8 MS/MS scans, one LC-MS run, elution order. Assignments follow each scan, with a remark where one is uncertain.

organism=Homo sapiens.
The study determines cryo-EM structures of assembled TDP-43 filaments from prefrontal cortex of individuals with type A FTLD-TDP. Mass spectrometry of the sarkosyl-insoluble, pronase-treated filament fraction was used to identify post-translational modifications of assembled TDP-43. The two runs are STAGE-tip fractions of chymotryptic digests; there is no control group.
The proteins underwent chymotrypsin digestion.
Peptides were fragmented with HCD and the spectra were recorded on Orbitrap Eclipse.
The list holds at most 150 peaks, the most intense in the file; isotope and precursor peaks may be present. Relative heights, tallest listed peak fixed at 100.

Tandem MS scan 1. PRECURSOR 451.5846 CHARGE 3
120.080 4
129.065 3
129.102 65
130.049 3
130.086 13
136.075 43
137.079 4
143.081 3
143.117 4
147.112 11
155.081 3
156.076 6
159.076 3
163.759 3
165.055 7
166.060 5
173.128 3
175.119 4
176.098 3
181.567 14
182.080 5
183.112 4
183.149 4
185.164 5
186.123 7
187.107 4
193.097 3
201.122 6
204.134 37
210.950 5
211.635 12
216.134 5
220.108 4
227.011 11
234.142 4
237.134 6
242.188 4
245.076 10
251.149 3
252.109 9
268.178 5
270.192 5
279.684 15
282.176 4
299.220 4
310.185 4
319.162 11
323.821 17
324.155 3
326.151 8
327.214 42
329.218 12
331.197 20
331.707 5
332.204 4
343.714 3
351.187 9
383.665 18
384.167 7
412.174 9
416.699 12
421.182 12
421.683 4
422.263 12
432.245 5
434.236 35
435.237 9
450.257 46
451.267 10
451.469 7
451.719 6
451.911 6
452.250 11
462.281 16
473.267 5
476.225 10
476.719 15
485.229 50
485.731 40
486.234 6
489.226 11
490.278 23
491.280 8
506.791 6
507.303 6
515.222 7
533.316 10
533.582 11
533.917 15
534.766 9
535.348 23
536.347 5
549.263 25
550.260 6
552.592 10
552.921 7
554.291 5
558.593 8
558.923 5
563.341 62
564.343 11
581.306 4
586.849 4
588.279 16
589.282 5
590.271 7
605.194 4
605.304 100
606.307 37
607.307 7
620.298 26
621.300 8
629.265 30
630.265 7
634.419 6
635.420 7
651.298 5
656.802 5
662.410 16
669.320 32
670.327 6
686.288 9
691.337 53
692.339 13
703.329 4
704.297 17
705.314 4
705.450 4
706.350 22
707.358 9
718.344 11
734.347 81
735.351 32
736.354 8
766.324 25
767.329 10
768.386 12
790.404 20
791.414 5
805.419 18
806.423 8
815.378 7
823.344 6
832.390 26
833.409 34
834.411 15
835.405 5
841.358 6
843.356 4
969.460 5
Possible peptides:
1. RHGVIVAADSRAT (confidence 99%)
Molecular formula: C56H97N21O18
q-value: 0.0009
Source protein: Proteasome subunit beta type-5 (PSMB5, P28074)
Peaks accounted for: 176.098 is b3++, 282.176 is b5++, 331.707 is b6++, 351.187 is b3, 432.245 is b4-H2O, 434.236 is y4, 435.237 is y4 isotope, 535.348 is a5, 536.347 is a5 isotope, 549.263 is y5, 563.341 is b5, 564.343 is b5 isotope, 620.298 is y6, 621.300 is y6 isotope, 634.419 is a6, 662.410 is b6, 691.337 is y7, 692.339 is y7 isotope, 790.404 is y8, 791.414 is y8 isotope

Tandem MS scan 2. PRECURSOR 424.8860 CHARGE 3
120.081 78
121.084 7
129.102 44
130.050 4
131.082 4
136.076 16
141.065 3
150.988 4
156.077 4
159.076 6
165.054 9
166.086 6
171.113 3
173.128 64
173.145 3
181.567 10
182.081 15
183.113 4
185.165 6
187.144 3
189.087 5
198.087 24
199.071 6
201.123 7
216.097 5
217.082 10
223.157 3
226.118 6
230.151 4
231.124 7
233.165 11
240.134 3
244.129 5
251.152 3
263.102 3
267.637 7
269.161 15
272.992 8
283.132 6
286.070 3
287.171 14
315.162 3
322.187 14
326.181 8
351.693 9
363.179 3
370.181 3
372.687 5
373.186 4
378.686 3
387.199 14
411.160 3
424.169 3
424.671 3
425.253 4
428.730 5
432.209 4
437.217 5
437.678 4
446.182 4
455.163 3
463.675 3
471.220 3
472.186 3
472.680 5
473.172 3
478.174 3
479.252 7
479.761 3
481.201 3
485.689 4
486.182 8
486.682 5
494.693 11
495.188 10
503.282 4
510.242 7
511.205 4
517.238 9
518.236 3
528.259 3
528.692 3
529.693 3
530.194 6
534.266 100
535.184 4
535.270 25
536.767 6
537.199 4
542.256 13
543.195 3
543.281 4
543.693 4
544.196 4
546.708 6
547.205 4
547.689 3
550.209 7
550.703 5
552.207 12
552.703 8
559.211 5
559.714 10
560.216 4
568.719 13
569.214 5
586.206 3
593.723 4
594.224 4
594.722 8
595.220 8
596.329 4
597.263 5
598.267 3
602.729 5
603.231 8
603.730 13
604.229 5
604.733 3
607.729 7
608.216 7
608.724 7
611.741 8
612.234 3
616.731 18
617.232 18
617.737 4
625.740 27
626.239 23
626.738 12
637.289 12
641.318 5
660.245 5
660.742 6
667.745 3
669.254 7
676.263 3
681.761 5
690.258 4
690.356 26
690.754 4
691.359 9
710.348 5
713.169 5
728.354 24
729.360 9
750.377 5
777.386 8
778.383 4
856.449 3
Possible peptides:
1. SLDTKSVSEGHL (confidence 99%)
Molecular formula: C53H89N15O21
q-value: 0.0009
Source protein: Glial fibrillary acidic protein (GFAP, P14136)
Peaks accounted for: 173.128 is a2, 183.113 is b2-H2O, 201.123 is b2, 251.152 is y2-H2O, 269.161 is y2, 326.181 is y3, 428.730 is y8++, 437.217 is y4-H2O, 479.252 is y9++, 536.767 is y10++, 542.256 is y5, 641.318 is y6, 710.348 is y7-H2O, 728.354 is y7, 729.360 is y7 isotope, 856.449 is y8

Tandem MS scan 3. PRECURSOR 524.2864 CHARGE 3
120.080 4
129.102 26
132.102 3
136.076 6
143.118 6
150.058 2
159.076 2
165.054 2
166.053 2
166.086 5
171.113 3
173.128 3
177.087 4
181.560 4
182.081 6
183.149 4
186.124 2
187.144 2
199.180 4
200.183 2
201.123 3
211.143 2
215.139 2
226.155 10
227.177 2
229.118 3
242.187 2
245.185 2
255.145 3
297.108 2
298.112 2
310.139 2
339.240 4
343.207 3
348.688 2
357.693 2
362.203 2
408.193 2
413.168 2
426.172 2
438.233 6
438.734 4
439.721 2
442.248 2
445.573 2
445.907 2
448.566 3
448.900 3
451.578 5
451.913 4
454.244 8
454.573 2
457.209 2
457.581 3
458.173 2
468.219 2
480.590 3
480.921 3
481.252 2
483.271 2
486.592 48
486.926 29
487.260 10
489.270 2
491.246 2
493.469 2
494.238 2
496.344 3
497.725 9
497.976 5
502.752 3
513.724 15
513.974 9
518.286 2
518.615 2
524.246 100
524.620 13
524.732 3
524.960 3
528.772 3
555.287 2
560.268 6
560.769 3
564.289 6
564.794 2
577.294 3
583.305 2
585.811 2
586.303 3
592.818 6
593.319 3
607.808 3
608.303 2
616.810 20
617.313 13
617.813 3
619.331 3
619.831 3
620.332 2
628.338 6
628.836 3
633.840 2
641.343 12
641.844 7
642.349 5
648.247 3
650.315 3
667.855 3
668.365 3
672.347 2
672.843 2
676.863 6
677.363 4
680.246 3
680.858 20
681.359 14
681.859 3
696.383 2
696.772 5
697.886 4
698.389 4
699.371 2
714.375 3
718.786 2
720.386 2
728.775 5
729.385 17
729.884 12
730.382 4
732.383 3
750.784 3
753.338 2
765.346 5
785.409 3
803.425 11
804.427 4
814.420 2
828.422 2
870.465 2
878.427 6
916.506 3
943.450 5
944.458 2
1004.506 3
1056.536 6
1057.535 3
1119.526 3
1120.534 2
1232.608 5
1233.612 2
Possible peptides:
1. LPKLDELRDEGKAS (confidence 99%)
Molecular formula: C67H115N19O24
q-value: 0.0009
Source protein: Albumin (ALB, P02768)
Peaks accounted for: 159.076 is y2-H2O, 177.087 is y2, 183.149 is a2, 211.143 is b2, 339.240 is b3, 362.203 is y4, 438.233 is y8++, 438.734 is y8++ isotope, 454.244 is y12+++, 486.592 is y13+++, 486.926 is y13+++ isotope, 487.260 is y13+++ 2nd isotope, 491.246 is y5, 494.238 is y9-NH3++, 502.752 is y9++, 518.286 is parent-H2O+++, 518.615 is parent-NH3+++, 560.268 is y10++, 560.769 is y10++ isotope, 607.808 is y11-H2O++, 616.810 is y11++, 617.313 is y11++ isotope, 617.813 is y11++ 2nd isotope, 633.840 is b11++, 672.347 is y12-NH3++, 672.843 is y12-NH3++ isotope, 680.858 is y12++, 681.359 is y12++ isotope, 681.859 is y12++ 2nd isotope, 697.886 is b12++, 698.389 is b12++ isotope, 720.386 is y13-H2O++, 729.385 is y13++, 729.884 is y13++ isotope, 730.382 is y13++ 2nd isotope, 1004.506 is y9, 1119.526 is y10, 1120.534 is y10 isotope, 1232.608 is y11, 1233.612 is y11 isotope

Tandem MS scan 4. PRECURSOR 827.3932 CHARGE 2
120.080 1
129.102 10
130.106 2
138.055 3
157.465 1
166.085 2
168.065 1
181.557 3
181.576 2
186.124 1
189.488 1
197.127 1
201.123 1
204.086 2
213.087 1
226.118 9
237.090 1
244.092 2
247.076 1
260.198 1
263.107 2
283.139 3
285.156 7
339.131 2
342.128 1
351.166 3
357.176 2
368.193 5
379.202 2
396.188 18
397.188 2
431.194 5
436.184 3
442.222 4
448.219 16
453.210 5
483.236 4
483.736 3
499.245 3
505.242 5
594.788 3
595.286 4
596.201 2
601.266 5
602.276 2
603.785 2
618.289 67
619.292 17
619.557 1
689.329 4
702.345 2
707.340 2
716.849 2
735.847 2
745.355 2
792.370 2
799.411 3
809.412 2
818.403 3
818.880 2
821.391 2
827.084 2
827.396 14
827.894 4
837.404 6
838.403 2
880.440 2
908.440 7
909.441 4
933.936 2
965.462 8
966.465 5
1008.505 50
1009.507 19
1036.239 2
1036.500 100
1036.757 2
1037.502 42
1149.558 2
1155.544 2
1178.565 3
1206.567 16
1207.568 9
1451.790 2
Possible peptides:
1. MGPRGPP[Oxidation]GAAGAP[Oxidation]GPQGF (confidence 70%)
Peaks accounted for: 120.080 is immonium F, 166.085 is y1, 226.118 is PQ internal, 283.139 is GPQ internal, 351.166 is y3, 396.188 is P[Oxidation]GPQ internal, 397.188 is P[Oxidation]GPQ internal isotope, 431.194 is y4-NH3, 442.222 is b4, 448.219 is y4, 453.210 is P[Oxidation]GPQG internal, 483.236 is b11++, 483.736 is b11++ isotope, 499.245 is b5, 505.242 is y5, 594.788 is b14-H2O++, 595.286 is b14-H2O++ isotope, 601.266 is y6-NH3, 603.785 is b14++, 618.289 is y6, 619.292 is y6 isotope, 689.329 is y7, 707.340 is b16-H2O++, 735.847 is b17-H2O++, 809.412 is a9, 818.880 is parent-NH3++, 827.396 is parent++, 827.894 is parent++ isotope, 837.404 is b9, 838.403 is b9 isotope, 908.440 is b10, 909.441 is b10 isotope, 965.462 is b11, 966.465 is b11 isotope, 1008.505 is a12, 1009.507 is a12 isotope, 1036.500 is b12, 1037.502 is b12 isotope, 1149.558 is b13, 1155.544 is y13, 1206.567 is b14, 1207.568 is b14 isotope

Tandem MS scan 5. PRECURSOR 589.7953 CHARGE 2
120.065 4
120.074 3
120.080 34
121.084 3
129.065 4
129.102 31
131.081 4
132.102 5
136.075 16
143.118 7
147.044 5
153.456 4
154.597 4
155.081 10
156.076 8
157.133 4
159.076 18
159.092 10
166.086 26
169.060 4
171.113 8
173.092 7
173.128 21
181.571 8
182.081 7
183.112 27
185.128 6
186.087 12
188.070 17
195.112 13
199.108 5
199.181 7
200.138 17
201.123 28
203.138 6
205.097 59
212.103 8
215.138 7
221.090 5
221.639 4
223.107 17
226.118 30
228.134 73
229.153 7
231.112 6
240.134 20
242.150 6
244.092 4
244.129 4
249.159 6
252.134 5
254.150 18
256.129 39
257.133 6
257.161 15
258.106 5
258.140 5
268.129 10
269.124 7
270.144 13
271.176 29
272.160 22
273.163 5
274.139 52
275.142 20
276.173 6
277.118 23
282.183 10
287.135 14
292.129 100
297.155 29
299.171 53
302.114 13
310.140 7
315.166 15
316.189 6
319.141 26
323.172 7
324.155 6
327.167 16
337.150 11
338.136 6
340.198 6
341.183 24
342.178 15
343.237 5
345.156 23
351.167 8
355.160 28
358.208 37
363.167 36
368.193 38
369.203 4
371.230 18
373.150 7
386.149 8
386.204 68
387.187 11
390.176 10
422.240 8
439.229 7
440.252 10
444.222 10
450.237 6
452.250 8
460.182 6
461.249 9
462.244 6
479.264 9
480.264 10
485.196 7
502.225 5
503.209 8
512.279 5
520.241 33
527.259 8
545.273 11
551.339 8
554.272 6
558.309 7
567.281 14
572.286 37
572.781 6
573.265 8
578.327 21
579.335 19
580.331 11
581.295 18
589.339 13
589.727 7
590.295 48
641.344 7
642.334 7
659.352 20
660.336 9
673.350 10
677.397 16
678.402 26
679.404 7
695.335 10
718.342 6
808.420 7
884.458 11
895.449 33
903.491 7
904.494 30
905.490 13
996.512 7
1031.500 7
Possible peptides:
1. FKNAPTPQEF (confidence 90%)
Molecular formula: C55H79N13O16
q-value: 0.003
Source protein: Neural cell adhesion molecule 1 (NCAM1, P13591)
Peaks accounted for: 120.080 is immonium F, 121.084 is immonium F isotope, 166.086 is y1, 276.173 is b2, 277.118 is y2-H2O, 444.222 is b4-NH3, 461.249 is b4, 502.225 is y4-H2O, 503.209 is y4-NH3, 520.241 is y4, 558.309 is b5, 641.344 is b6-H2O, 642.334 is b6-NH3, 659.352 is b6, 718.342 is y6, 884.458 is b8, 1031.500 is y9

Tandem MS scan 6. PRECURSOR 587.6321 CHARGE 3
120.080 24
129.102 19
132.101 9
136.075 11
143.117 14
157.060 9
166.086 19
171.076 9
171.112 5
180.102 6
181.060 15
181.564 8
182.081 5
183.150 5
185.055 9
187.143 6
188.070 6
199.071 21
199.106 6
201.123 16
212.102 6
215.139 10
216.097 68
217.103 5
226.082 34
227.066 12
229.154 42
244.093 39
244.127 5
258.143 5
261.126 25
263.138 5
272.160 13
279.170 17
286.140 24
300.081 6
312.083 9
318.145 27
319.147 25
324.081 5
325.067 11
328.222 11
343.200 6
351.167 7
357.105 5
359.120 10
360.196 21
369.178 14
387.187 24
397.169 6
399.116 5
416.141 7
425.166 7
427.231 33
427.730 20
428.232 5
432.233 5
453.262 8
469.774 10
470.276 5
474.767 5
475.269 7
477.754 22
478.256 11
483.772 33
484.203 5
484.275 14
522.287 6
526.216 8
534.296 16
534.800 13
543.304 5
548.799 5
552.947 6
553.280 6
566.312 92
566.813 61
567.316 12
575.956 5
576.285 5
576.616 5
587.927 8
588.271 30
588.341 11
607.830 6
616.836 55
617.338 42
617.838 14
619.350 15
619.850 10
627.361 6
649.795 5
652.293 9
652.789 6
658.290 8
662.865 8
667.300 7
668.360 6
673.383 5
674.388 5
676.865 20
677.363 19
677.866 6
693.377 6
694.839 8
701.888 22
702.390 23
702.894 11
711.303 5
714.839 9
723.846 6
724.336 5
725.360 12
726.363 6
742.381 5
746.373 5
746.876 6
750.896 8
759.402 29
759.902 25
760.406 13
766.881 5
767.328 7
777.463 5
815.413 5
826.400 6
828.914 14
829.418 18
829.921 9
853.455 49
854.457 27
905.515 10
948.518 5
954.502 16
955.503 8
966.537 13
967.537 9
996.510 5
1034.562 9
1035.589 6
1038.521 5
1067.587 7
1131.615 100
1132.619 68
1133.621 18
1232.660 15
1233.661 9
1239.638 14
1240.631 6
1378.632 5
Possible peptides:
1. NEDGLTPEQRVDKIF (confidence 99%)
Molecular formula: C76H121N21O27
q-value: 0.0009
Source protein: Visinin-like protein 1 (VSNL1, P62760)
Peaks accounted for: 120.080 is immonium F, 143.117 is GL-CO internal, 166.086 is y1, 171.112 is GL internal, 187.143 is LT-CO internal, 199.106 is TP internal, 215.139 is LT internal, 216.097 is a2, 217.103 is a2 isotope, 226.082 is b2-H2O, 227.066 is b2-NH3, 244.093 is b2, 244.127 is DK internal, 272.160 is GLT internal, 279.170 is y2, 286.140 is DGL internal, 343.200 is VDK internal, 359.120 is b3, 387.187 is DGLT internal, 399.116 is b4-NH3, 416.141 is b4, 453.262 is y7++, 522.287 is y4, 566.312 is y9++, 566.813 is y9++ isotope, 567.316 is y9++ 2nd isotope, 607.830 is y10-H2O++, 616.836 is y10++, 617.338 is y10++ isotope, 617.838 is y10++ 2nd isotope, 673.383 is y11++, 693.377 is y12-NH3++, 701.888 is y12++, 702.390 is y12++ isotope, 702.894 is y12++ 2nd isotope, 725.360 is PEQRVD internal, 726.363 is PEQRVD internal isotope, 750.896 is y13-NH3++, 759.402 is y13++, 759.902 is y13++ isotope, 760.406 is y13++ 2nd isotope, 777.463 is y6, 815.413 is y14-NH3++, 905.515 is y7, 1034.562 is y8, 1131.615 is y9, 1132.619 is y9 isotope, 1133.621 is y9 2nd isotope, 1232.660 is y10, 1233.661 is y10 isotope

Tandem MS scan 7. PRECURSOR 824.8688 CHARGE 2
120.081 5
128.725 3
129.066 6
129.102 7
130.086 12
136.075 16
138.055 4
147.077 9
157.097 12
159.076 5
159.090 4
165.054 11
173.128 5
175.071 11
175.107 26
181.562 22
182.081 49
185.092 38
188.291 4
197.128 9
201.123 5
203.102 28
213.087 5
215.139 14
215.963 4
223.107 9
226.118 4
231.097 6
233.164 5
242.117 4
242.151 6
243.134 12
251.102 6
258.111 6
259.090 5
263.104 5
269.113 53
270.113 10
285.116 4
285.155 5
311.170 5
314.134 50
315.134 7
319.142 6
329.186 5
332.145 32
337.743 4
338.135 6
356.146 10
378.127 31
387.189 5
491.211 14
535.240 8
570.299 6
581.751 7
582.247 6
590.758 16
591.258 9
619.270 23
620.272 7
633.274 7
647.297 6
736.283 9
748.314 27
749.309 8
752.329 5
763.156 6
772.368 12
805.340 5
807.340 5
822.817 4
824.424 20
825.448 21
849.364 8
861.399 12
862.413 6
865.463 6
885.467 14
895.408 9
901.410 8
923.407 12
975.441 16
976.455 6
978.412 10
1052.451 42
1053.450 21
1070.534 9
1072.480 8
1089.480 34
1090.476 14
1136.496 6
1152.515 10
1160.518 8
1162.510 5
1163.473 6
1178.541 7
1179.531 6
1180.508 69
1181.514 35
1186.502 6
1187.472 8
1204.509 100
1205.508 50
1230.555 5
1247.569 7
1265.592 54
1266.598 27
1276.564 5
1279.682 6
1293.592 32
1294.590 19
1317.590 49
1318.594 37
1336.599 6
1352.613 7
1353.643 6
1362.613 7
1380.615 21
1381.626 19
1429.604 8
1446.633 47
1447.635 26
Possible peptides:
1. TTEIDNNIEQISSY + a sodium ion in place of a proton (+21.982 Da) (site open) (confidence 90%)
Source protein: Keratin, type I cytoskeletal 10 (KRT10, P13645)
Peaks accounted for: 136.075 is immonium Y, 147.077 is SS-CO internal, 173.128 is IS-CO internal, 175.071 is SS internal, 175.107 is a2, 182.081 is y1, 185.092 is b2-H2O, 201.123 is IS internal, 203.102 is b2, 213.087 is TE-H2O internal, 215.139 is EI-CO internal, 231.097 is TE internal, 242.151 is QI internal, 243.134 is EI internal, 251.102 is y2-H2O, 269.113 is y2, 314.134 is b3-H2O, 315.134 is b3-H2O isotope, 332.145 is b3, 338.135 is y3-H2O, 356.146 is y3, 748.314 is y6, 861.399 is y7, 975.441 is y8, 1052.451 is b9, 1053.450 is b9 isotope, 1089.480 is y9, 1090.476 is y9 isotope, 1152.515 is a10, 1163.473 is b10-NH3, 1180.508 is b10, 1181.514 is b10 isotope, 1186.502 is y10-H2O, 1187.472 is y10-NH3, 1204.509 is y10, 1205.508 is y10 isotope, 1265.592 is a11, 1266.598 is a11 isotope, 1276.564 is b11-NH3, 1293.592 is b11, 1294.590 is b11 isotope, 1317.590 is y11, 1318.594 is y11 isotope, 1362.613 is b12-H2O, 1380.615 is b12, 1381.626 is b12 isotope, 1429.604 is y12-NH3, 1446.633 is y12, 1447.635 is y12 isotope

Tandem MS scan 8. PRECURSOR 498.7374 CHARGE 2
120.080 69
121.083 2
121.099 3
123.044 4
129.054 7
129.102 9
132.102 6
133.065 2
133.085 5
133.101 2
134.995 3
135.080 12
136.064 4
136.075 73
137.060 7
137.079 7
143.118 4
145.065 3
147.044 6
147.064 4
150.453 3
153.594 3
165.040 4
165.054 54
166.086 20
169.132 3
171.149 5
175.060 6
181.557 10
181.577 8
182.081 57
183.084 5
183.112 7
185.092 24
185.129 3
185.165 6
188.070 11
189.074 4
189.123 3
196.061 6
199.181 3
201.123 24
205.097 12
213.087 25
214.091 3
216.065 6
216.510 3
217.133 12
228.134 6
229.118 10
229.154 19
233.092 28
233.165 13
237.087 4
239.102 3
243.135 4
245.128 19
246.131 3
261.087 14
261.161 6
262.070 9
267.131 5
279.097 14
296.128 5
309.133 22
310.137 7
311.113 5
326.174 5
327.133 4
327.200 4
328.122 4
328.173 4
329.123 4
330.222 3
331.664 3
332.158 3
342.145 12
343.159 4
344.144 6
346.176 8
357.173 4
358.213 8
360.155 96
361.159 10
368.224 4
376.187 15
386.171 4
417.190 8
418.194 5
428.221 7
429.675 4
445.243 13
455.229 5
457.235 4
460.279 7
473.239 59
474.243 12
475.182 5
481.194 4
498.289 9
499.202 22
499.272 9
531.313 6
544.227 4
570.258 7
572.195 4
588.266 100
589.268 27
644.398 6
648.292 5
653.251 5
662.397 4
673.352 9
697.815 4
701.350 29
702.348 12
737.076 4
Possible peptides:
1. DPFIDLNY (confidence 99%)
Molecular formula: C47H65N9O15
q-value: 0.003
Source protein: Glyceraldehyde-3-phosphate dehydrogenase (GAPDH, P04406)
Peaks accounted for: 120.080 is immonium F, 121.083 is immonium F isotope, 136.075 is immonium Y, 137.079 is immonium Y isotope, 182.081 is y1, 183.084 is y1 isotope, 185.092 is a2, 201.123 is ID-CO internal, 213.087 is b2, 214.091 is b2 isotope, 217.133 is PF-CO internal, 228.134 is LN internal, 229.118 is ID internal, 233.165 is FI-CO internal, 245.128 is PF internal, 246.131 is PF internal isotope, 261.161 is FI internal, 279.097 is y2-NH3, 296.128 is y2, 332.158 is a3, 342.145 is b3-H2O, 343.159 is DLN internal, 358.213 is PFI internal, 360.155 is b3, 361.159 is b3 isotope, 376.187 is FID internal, 445.243 is a4, 455.229 is b4-H2O, 473.239 is b4, 474.243 is b4 isotope, 570.258 is b5-H2O, 588.266 is b5, 589.268 is b5 isotope, 673.352 is a6, 701.350 is b6, 702.348 is b6 isotope